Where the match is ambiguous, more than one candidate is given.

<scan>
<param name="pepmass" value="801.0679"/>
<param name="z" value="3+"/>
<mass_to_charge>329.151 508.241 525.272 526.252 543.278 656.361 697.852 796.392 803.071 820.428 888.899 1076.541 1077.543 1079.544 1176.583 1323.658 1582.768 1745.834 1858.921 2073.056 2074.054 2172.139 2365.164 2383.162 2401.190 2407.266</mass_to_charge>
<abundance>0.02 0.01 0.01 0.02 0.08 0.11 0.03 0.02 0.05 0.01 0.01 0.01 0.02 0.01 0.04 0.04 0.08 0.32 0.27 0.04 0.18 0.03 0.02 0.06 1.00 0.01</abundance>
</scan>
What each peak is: 329.151: b3, 525.272: b4-H2O, 526.252: b4-NH3, 543.278: b4, 656.361: b5, 697.852: y12 2+, 1077.543: y18-H2O 2+, 1176.583: y10, 1323.658: y11, 1582.768: y14, 1745.834: y15, 1858.921: y16, 2073.056: y17, 2172.139: y18, 2401.190: precursor
Peptide call: DNVK(hib)IYSTAFTPMYHAVTTR
How sure: low

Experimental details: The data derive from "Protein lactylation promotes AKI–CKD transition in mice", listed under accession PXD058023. Species: Mus musculus. The sample: material: kidney. Digestion enzyme: trypsin. Run on timsTOF Pro. Charge deconvolution was applied to those fragments whose charge was readable.